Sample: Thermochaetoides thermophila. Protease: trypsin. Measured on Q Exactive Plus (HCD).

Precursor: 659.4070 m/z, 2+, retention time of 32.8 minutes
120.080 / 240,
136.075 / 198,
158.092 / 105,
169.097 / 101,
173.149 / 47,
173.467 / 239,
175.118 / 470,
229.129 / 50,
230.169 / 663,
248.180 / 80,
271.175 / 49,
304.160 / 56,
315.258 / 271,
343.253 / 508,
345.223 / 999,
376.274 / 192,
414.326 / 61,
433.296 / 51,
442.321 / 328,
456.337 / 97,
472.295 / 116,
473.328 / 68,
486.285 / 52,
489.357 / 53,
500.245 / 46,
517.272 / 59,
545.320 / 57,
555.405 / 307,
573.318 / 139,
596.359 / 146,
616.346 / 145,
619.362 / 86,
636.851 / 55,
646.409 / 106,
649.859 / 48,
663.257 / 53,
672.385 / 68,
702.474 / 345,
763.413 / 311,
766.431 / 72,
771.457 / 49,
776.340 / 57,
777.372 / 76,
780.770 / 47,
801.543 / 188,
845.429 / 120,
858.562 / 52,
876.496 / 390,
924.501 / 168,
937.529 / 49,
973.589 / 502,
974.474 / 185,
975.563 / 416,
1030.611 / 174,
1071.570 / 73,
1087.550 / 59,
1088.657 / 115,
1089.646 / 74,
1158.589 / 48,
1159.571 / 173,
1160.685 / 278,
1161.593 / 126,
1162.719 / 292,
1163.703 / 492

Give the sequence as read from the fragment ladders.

The precursor has m/z 659.4070 and charge 2+, which gives a neutral mass of 1316.799 Da.

Series: y; read from: C-terminus; start: water plus a proton (19.018):
y1 175.118: +156.100 = R
y3 345.223: +170.105 = tentatively A + V, or G + L/I, order unknown
y5 517.272: +172.049 = tentatively D + G, order unknown
y6 616.346: +99.074 = V
y7 763.413: +147.067 = F
y8 876.496: +113.083 = L/I
y9 975.563: +99.067 = V
From the end of the y ladder to the whole peptide (MH+): 342.24 = L/I with the terminal +229.16

The b ions, taken from the N-terminus, build up from a proton (1.007):
b1 343.253: +342.246 = L/I with the terminal +229.16
b2 442.321: +99.068 = V
b3 555.405: +113.084 = L/I
b4 702.474: +147.069 = F
b5 801.543: +99.069 = V
b6 858.562: +57.019 = G
b7 973.589: +115.027 = D
b8 1030.611: +57.022 = G
From: last b ion; to: whole peptide (MH+ - H2O); difference: 269.19 = tentatively L/I + R, order unknown

b 1030.611 plus y 175.118 differs from the neutral mass plus two protons by 113.08 = L/I

It matches [+229.1629]-LVLFVGDGLR, which is 1316.802 Da by calculation. Note that the steps do not separate L from I.

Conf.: 99%
Peak assignments: y1 (175.118) | y3 (345.223) | y5 (517.272) | y6 (616.346) | y7 (763.413) | y8 (876.496) | y9 (975.563) | b1 (343.253) | b2 (442.321) | b3 (555.405) | b4 (702.474) | b5 (801.543) | b6 (858.562) | b7 (973.589) | b8 (1030.611) | y1-NH3 (158.092) | y2-NH3 (271.175) | y5-NH3 (500.245) | a1 (315.258) | a2 (414.326) | imm. F (120.080) | cleaved tag (230.169)
Further peaks fit a co-eluting peptide: [+229.1629]-IEFFTGFAR (2+, m/z 658.86): b2 (472.295) | b3 (619.362) | b4 (766.431) | y7 (845.429) | b6 (924.501) | y8 (974.474) | b7 (1071.570)